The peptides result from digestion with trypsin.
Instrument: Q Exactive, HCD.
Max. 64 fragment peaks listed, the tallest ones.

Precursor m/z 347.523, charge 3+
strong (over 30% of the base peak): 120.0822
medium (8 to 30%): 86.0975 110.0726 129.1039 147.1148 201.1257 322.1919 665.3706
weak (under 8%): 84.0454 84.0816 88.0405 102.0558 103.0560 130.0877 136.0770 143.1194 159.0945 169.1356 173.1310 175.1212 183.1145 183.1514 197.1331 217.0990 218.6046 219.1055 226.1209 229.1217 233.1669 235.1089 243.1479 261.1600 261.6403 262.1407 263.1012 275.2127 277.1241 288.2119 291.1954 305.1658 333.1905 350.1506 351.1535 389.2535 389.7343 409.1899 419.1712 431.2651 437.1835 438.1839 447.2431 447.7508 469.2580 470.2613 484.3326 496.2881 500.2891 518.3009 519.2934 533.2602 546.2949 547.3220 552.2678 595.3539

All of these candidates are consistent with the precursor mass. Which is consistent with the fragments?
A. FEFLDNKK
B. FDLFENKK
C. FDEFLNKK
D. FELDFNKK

B, sequence FDLFENKK. The b and y ion matches total 4 for A, 9 for B, 6 for C and 4 for D.

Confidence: 0.99
Annotation:
* 120.08 = imm. F
* 86.10 = imm. L/I
* 201.13 = int DL-CO
* 665.37 = y5
* 129.10 = y1-H2O
* 147.11 = y1
* 84.08 = imm. K-NH3
* 518.30 = y4
* 84.05 = imm. E-H2O
* 235.11 = a2
* 102.06 = imm. E
* 333.19 = y5²⁺
* 229.12 = int DL
* 130.09 = y1-NH3
* 447.24 = y7²⁺
* 389.25 = y3
* 263.10 = b2
* 500.29 = y4-H2O
* 243.15 = int NK
* 275.21 = y2
* 88.04 = imm. D
* 389.73 = y6²⁺
* 277.12 = int FE